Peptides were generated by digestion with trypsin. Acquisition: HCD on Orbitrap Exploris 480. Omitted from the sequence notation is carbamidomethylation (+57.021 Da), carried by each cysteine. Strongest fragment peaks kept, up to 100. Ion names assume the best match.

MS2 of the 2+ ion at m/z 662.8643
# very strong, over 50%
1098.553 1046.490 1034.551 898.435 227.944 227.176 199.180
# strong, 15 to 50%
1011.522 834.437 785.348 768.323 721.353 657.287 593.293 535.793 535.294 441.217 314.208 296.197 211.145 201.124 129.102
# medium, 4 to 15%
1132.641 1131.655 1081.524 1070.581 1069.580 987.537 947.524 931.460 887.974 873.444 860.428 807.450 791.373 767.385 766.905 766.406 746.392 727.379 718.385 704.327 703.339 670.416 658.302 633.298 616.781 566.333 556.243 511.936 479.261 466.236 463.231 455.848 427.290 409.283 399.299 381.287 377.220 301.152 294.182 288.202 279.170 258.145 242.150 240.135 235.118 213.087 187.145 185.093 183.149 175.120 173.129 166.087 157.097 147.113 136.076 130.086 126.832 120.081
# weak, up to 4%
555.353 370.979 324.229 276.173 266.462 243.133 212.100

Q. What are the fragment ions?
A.
- a2, 199.180
- y9-CH4SO, 1034.551
- y7, 898.435
- y9, 1098.553
- b2, 227.176
- y6, 785.348
- b3-H2O, 296.197
- b3, 314.208
- y7-CH4SO, 834.437
- y5, 657.287
- LS internal, 201.124
- y6-NH3, 768.323
- y1-H2O, 129.102
- y6-CH4SO, 721.353
- y5-CH4SO, 593.293
- y3, 441.217
- y8, 1011.522
- LS-CO internal, 173.129
- b4-H2O, 409.283
- immonium F, 120.081
- y8-CH4SO, 947.524
- y4, 556.243
- b4, 427.290
- y1, 147.113
- LQ internal, 242.150
- a4, 399.299
- y2, 294.182
- y3-CH4SO, 377.220
- y1-NH3, 130.086
- y9-NH3, 1081.524
- y2-H2O, 276.173

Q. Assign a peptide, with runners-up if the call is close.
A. LLSLLQTDM(+15.99)FK (99%)

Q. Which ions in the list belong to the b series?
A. b2, b3 and b4.

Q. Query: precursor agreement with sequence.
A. Expected m/z 662.8627; deviation +2.4 ppm.

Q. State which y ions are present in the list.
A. y1, y2, y3, y4, y5, y6, y7, y8 and y9.